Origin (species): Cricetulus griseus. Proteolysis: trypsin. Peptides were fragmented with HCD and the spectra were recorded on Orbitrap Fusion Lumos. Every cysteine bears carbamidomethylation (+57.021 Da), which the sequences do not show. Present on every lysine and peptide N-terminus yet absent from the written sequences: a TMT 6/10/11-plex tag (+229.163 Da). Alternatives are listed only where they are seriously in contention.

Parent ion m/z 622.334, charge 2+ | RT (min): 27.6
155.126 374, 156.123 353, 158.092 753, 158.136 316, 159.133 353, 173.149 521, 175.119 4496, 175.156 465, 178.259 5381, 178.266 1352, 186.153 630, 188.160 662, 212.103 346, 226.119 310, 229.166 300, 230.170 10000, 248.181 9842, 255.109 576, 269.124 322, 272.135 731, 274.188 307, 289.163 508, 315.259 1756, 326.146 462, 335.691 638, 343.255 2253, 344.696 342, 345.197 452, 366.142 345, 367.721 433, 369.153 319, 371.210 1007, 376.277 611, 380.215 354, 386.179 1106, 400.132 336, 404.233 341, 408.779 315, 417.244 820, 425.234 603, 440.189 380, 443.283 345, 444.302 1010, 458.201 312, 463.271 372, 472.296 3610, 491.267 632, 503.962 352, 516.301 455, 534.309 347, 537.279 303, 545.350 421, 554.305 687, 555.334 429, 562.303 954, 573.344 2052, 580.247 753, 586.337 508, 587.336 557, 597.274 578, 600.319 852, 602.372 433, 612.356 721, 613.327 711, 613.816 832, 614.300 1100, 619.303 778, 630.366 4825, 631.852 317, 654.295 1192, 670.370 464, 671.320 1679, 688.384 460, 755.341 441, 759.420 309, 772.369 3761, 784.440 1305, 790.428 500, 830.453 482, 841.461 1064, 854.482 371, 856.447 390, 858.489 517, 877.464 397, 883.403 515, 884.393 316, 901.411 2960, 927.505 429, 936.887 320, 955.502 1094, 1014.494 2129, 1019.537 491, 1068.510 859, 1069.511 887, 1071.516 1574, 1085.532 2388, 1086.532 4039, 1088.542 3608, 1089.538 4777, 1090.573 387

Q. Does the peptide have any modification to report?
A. Modifications to report: none.

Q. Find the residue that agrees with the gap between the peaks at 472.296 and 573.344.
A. The peaks are 101.048 apart, matching threonine (T) with residue mass 101.048.

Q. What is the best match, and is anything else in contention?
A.
#1 LETGPGGNNR: very high, 99%

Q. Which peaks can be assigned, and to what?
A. 158.092 is y1-NH3; 175.119 is y1; 212.103 is int GPG; 230.170 is tag ion; 269.124 is int GPGG; 272.135 is y2-NH3; 289.163 is y2; 315.259 is a1; 326.146 is int PGGN; 343.255 is b1; 386.179 is y3-NH3; 440.189 is int PGGNN; 444.302 is a2; 472.296 is b2; 545.350 is a3; 555.334 is b3-H2O; 573.344 is b3; 597.274 is y6-NH3; 602.372 is a4; 612.356 is b4-H2O; 613.327 is prec-H2O(2+); 613.816 is prec-NH3(2+); 614.300 is y6; 630.366 is b4; 654.295 is y7-NH3; 671.320 is y7; 755.341 is y8-NH3; 772.369 is y8; 784.440 is b6; 841.461 is b7; 883.403 is y9-H2O; 884.393 is y9-NH3; 901.411 is y9; 927.505 is a8; 955.502 is b8
Likely interfering peptide: GASAATAAAASPRPPQGR (3+), giving 516.301 is b4; 554.305 is y5; 587.336 is b5; 688.384 is b6; 759.420 is b7; 830.453 is b8